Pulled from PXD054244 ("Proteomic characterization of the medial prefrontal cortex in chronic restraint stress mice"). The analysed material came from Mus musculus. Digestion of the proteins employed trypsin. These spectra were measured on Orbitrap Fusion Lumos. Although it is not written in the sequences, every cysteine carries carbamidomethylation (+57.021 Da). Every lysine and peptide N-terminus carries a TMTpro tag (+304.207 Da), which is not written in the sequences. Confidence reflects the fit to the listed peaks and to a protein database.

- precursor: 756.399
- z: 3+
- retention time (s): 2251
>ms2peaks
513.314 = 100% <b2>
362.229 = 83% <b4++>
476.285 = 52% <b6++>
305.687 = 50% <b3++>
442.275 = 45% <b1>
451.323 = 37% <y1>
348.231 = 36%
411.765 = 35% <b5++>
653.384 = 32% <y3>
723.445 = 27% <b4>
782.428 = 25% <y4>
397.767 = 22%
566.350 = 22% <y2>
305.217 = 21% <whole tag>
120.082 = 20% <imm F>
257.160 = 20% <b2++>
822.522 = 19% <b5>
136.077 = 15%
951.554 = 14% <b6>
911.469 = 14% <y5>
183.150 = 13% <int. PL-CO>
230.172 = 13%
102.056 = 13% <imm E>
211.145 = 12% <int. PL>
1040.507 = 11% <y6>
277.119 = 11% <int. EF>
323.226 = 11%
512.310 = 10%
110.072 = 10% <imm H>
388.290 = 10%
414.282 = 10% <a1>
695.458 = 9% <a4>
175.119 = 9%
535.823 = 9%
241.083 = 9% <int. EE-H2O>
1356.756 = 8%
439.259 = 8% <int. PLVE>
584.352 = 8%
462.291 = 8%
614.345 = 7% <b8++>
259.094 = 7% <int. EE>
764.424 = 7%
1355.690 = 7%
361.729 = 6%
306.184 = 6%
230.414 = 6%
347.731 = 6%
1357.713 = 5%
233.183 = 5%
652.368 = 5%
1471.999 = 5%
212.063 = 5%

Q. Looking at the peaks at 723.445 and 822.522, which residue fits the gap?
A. The residue mass of valine (V) is 99.068, which matches the gap of 99.077.

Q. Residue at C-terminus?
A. Lysine, symbol K.

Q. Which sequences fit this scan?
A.
#1 HAPLVEFEEEESDK (confident, 99%)